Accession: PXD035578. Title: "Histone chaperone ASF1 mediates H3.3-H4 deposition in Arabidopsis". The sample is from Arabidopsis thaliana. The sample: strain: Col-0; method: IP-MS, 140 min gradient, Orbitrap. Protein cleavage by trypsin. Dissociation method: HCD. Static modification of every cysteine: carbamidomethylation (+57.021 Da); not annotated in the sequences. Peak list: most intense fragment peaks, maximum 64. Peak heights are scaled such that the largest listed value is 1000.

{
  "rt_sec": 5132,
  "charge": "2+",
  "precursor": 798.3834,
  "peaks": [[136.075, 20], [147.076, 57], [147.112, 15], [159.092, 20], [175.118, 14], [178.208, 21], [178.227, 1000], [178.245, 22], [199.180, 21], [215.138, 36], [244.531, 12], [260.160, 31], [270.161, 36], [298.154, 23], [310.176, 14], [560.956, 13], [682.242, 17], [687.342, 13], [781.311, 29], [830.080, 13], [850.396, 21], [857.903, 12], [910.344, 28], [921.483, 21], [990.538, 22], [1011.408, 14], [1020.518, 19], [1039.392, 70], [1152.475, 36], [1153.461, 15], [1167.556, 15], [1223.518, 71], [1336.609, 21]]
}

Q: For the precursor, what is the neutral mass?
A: A neutral mass of 1594.752 Da follows from (m/z − 1.00728) × 2.

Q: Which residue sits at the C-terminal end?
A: Q = glutamine.

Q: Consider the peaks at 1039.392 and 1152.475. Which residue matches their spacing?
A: Observed 113.083, residue mass 113.084, matched to leucine or isoleucine (L/I).

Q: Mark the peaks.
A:
* 147.08 = y1 +Q
* 260.16 = y2 +L
* 682.24 = b6
* 781.31 = b7 +V
* 910.34 = b8 +E
* 1039.39 = b9 +E
* 1152.48 = b10 +I
* 1223.52 = b11 +A
* 1336.61 = b12 +L

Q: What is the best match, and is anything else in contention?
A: ADNEDHVEEIALLQ (near certain, 99%)

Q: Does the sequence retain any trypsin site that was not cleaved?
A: No site was missed.